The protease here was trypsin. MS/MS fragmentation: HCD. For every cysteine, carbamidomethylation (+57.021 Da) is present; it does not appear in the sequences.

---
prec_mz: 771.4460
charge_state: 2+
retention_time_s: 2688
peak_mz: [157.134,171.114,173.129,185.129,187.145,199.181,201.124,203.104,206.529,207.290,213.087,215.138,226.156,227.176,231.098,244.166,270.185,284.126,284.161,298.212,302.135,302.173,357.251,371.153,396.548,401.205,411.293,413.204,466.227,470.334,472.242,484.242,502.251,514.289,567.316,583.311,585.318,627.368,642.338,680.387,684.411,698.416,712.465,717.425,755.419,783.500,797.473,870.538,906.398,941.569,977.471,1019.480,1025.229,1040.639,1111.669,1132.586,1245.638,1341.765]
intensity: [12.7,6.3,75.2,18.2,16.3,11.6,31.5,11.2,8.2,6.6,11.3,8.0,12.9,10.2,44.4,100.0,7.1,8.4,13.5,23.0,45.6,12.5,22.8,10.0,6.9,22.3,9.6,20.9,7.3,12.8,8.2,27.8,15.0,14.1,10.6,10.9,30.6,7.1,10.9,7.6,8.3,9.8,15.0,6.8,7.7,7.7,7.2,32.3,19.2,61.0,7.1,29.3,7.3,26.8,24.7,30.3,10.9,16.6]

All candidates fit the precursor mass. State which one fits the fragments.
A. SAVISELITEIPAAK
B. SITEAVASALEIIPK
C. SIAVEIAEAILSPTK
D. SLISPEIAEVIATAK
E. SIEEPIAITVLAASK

Option: B; peptide: SITEAVASALEIIPK. Counting the matched b and y ions gives 0 for A, 13 for B, 2 for C, 2 for D and 2 for E.

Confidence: confident, 99%
Labelled peaks: {"157.134": "internal AL-CO", "171.114": "internal AV", "173.129": "a(2)", "185.129": "internal AL", "187.145": "internal IT-CO", "199.181": "internal II-CO", "201.124": "b(2)", "203.104": "internal TE-CO", "213.087": "internal TE-H2O", "215.138": "internal IT", "226.156": "y(2)-H2O", "227.176": "internal II", "231.098": "internal TE", "244.166": "y(2)", "284.126": "internal TEA-H2O", "284.161": "b(3)-H2O", "302.135": "internal TEA", "302.173": "b(3)", "357.251": "y(3)", "401.205": "internal TEAV", "413.204": "b(4)-H2O", "470.334": "y(4)", "484.242": "b(5)-H2O", "502.251": "b(5)", "583.311": "b(6)-H2O", "712.465": "y(6)", "783.500": "y(7)", "870.538": "y(8)", "941.569": "y(9)", "1040.639": "y(10)", "1111.669": "y(11)", "1341.765": "y(13)"}